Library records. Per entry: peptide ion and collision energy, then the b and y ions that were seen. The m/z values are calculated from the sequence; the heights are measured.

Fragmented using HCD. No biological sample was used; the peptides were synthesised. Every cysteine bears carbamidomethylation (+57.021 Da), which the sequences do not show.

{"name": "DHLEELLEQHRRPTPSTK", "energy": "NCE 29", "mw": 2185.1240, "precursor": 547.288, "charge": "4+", "peakList": [
  {"mass_to_charge": 147.113, "i": 200, "ann": "y1"},
  {"mass_to_charge": 253.093, "i": 933, "ann": "b2"},
  {"mass_to_charge": 366.177, "i": 200, "ann": "b3"},
  {"mass_to_charge": 521.630, "i": 67, "ann": "y13+++"},
  {"mass_to_charge": 564.644, "i": 67, "ann": "y14+++"},
  {"mass_to_charge": 607.659, "i": 400, "ann": "y15+++"},
  {"mass_to_charge": 645.353, "i": 1000, "ann": "y16+++"},
  {"mass_to_charge": 680.680, "i": 200, "ann": "b17+++"},
  {"mass_to_charge": 846.463, "i": 133, "ann": "y14++"},
  {"mass_to_charge": 910.984, "i": 67, "ann": "y15++"}
]}

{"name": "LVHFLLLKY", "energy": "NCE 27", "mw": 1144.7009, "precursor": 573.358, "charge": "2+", "peakList": [
  {"mass_to_charge": 182.081, "i": 110, "ann": "y1"},
  {"mass_to_charge": 213.160, "i": 70, "ann": "b2"},
  {"mass_to_charge": 310.176, "i": 260, "ann": "y2"},
  {"mass_to_charge": 350.219, "i": 230, "ann": "b3"},
  {"mass_to_charge": 423.260, "i": 60, "ann": "y3"},
  {"mass_to_charge": 467.281, "i": 1000, "ann": "y7++"},
  {"mass_to_charge": 482.821, "i": 80, "ann": "b8++"},
  {"mass_to_charge": 497.287, "i": 100, "ann": "b4"},
  {"mass_to_charge": 516.816, "i": 120, "ann": "y8++"},
  {"mass_to_charge": 536.344, "i": 50, "ann": "y4"},
  {"mass_to_charge": 610.371, "i": 180, "ann": "b5"},
  {"mass_to_charge": 649.428, "i": 90, "ann": "y5"},
  {"mass_to_charge": 723.455, "i": 500, "ann": "b6"},
  {"mass_to_charge": 796.497, "i": 210, "ann": "y6"},
  {"mass_to_charge": 836.539, "i": 460, "ann": "b7"},
  {"mass_to_charge": 933.556, "i": 240, "ann": "y7"},
  {"mass_to_charge": 964.634, "i": 30, "ann": "b8"},
  {"mass_to_charge": 1032.624, "i": 20, "ann": "y8"}
]}

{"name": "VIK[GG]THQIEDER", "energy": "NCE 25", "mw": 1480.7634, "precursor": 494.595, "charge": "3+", "peakList": [
  {"mass_to_charge": 175.119, "i": 10, "ann": "y1"},
  {"mass_to_charge": 213.160, "i": 100, "ann": "b2"},
  {"mass_to_charge": 304.162, "i": 190, "ann": "y2"},
  {"mass_to_charge": 395.190, "i": 10, "ann": "y6++"},
  {"mass_to_charge": 411.235, "i": 40, "ann": "b6++"},
  {"mass_to_charge": 419.188, "i": 10, "ann": "y3"},
  {"mass_to_charge": 455.298, "i": 30, "ann": "b3"},
  {"mass_to_charge": 463.720, "i": 40, "ann": "y7++"},
  {"mass_to_charge": 467.777, "i": 10, "ann": "b7++"},
  {"mass_to_charge": 514.244, "i": 130, "ann": "y8++"},
  {"mass_to_charge": 548.231, "i": 60, "ann": "y4"},
  {"mass_to_charge": 589.812, "i": 60, "ann": "b9++"},
  {"mass_to_charge": 635.313, "i": 1000, "ann": "y9++"},
  {"mass_to_charge": 661.315, "i": 60, "ann": "y5"},
  {"mass_to_charge": 691.855, "i": 310, "ann": "y10++"},
  {"mass_to_charge": 693.404, "i": 20, "ann": "b5"},
  {"mass_to_charge": 789.374, "i": 30, "ann": "y6"},
  {"mass_to_charge": 926.433, "i": 20, "ann": "y7"}
]}

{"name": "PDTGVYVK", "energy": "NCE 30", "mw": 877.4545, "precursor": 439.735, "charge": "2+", "peakList": [
  {"mass_to_charge": 147.113, "i": 540, "ann": "y1"},
  {"mass_to_charge": 213.087, "i": 480, "ann": "b2"},
  {"mass_to_charge": 246.181, "i": 290, "ann": "y2"},
  {"mass_to_charge": 314.135, "i": 140, "ann": "b3"},
  {"mass_to_charge": 371.156, "i": 110, "ann": "b4"},
  {"mass_to_charge": 409.245, "i": 380, "ann": "y3"},
  {"mass_to_charge": 470.225, "i": 260, "ann": "b5"},
  {"mass_to_charge": 508.313, "i": 60, "ann": "y4"},
  {"mass_to_charge": 565.334, "i": 190, "ann": "y5"},
  {"mass_to_charge": 633.288, "i": 180, "ann": "b6"},
  {"mass_to_charge": 666.382, "i": 640, "ann": "y6"},
  {"mass_to_charge": 732.356, "i": 10, "ann": "b7"},
  {"mass_to_charge": 781.409, "i": 1000, "ann": "y7"}
]}

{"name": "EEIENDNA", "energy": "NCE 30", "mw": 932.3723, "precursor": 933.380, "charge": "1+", "peakList": [
  {"mass_to_charge": 204.098, "i": 190, "ann": "y2"},
  {"mass_to_charge": 259.092, "i": 1000, "ann": "b2"},
  {"mass_to_charge": 372.177, "i": 360, "ann": "b3"},
  {"mass_to_charge": 433.168, "i": 140, "ann": "y4"},
  {"mass_to_charge": 501.219, "i": 110, "ann": "b4"},
  {"mass_to_charge": 562.210, "i": 80, "ann": "y5"},
  {"mass_to_charge": 675.294, "i": 90, "ann": "y6"},
  {"mass_to_charge": 730.289, "i": 80, "ann": "b6"}
]}

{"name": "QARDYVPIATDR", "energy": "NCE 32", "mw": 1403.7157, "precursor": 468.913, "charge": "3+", "peakList": [
  {"mass_to_charge": 175.119, "i": 260, "ann": "y1"},
  {"mass_to_charge": 236.119, "i": 40, "ann": "b4++"},
  {"mass_to_charge": 290.146, "i": 20, "ann": "y2"},
  {"mass_to_charge": 317.651, "i": 60, "ann": "b5++"},
  {"mass_to_charge": 336.687, "i": 380, "ann": "y6++"},
  {"mass_to_charge": 356.204, "i": 20, "ann": "b3"},
  {"mass_to_charge": 367.185, "i": 30, "ann": "b6++"},
  {"mass_to_charge": 391.194, "i": 110, "ann": "y3"},
  {"mass_to_charge": 415.711, "i": 40, "ann": "b7++"},
  {"mass_to_charge": 462.231, "i": 890, "ann": "y4"},
  {"mass_to_charge": 471.231, "i": 220, "ann": "b4"},
  {"mass_to_charge": 575.315, "i": 410, "ann": "y5"},
  {"mass_to_charge": 634.294, "i": 690, "ann": "b5"},
  {"mass_to_charge": 672.367, "i": 1000, "ann": "y6"},
  {"mass_to_charge": 733.363, "i": 560, "ann": "b6"}
]}

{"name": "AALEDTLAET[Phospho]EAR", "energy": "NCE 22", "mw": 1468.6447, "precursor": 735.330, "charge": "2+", "peakList": [
  {"mass_to_charge": 143.081, "i": 60, "ann": "b2"},
  {"mass_to_charge": 175.119, "i": 80, "ann": "y1"},
  {"mass_to_charge": 246.156, "i": 100, "ann": "y2"},
  {"mass_to_charge": 256.166, "i": 250, "ann": "b3"},
  {"mass_to_charge": 375.199, "i": 100, "ann": "y3"},
  {"mass_to_charge": 385.208, "i": 210, "ann": "b4"},
  {"mass_to_charge": 500.235, "i": 210, "ann": "b5"},
  {"mass_to_charge": 556.213, "i": 210, "ann": "y4"},
  {"mass_to_charge": 601.283, "i": 260, "ann": "b6"},
  {"mass_to_charge": 607.750, "i": 80, "ann": "y10++"},
  {"mass_to_charge": 664.292, "i": 690, "ann": "y11++"},
  {"mass_to_charge": 685.255, "i": 290, "ann": "y5"},
  {"mass_to_charge": 699.811, "i": 80, "ann": "y12++"},
  {"mass_to_charge": 714.367, "i": 350, "ann": "b7"},
  {"mass_to_charge": 756.292, "i": 1000, "ann": "y6"},
  {"mass_to_charge": 785.404, "i": 170, "ann": "b8"},
  {"mass_to_charge": 869.376, "i": 430, "ann": "y7"},
  {"mass_to_charge": 914.447, "i": 110, "ann": "b9"},
  {"mass_to_charge": 970.424, "i": 440, "ann": "y8"},
  {"mass_to_charge": 1085.451, "i": 650, "ann": "y9"},
  {"mass_to_charge": 1214.494, "i": 380, "ann": "y10"},
  {"mass_to_charge": 1295.540, "i": 60, "ann": "b12"}
]}

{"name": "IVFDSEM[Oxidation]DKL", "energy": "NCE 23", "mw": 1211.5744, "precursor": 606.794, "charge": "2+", "peakList": [
  {"mass_to_charge": 213.160, "i": 520, "ann": "b2"},
  {"mass_to_charge": 260.197, "i": 10, "ann": "y2"},
  {"mass_to_charge": 360.228, "i": 30, "ann": "b3"},
  {"mass_to_charge": 375.224, "i": 10, "ann": "y3"},
  {"mass_to_charge": 475.255, "i": 20, "ann": "b4"},
  {"mass_to_charge": 500.718, "i": 180, "ann": "y8++"},
  {"mass_to_charge": 522.259, "i": 20, "ann": "y4"},
  {"mass_to_charge": 541.247, "i": 30, "ann": "b9++"},
  {"mass_to_charge": 550.252, "i": 40, "ann": "y9++"},
  {"mass_to_charge": 651.302, "i": 20, "ann": "y5"},
  {"mass_to_charge": 738.334, "i": 100, "ann": "y6"},
  {"mass_to_charge": 853.361, "i": 160, "ann": "y7"},
  {"mass_to_charge": 953.392, "i": 10, "ann": "b8"},
  {"mass_to_charge": 1000.429, "i": 1000, "ann": "y8"},
  {"mass_to_charge": 1081.487, "i": 10, "ann": "b9"},
  {"mass_to_charge": 1099.498, "i": 90, "ann": "y9"}
]}

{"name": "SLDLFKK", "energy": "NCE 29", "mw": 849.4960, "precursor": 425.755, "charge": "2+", "peakList": [
  {"mass_to_charge": 147.113, "i": 310, "ann": "y1"},
  {"mass_to_charge": 201.123, "i": 290, "ann": "b2"},
  {"mass_to_charge": 275.208, "i": 170, "ann": "y2"},
  {"mass_to_charge": 316.150, "i": 100, "ann": "b3"},
  {"mass_to_charge": 382.239, "i": 80, "ann": "y6++"},
  {"mass_to_charge": 422.276, "i": 150, "ann": "y3"},
  {"mass_to_charge": 535.360, "i": 170, "ann": "y4"},
  {"mass_to_charge": 650.387, "i": 1000, "ann": "y5"},
  {"mass_to_charge": 763.471, "i": 50, "ann": "y6"}
]}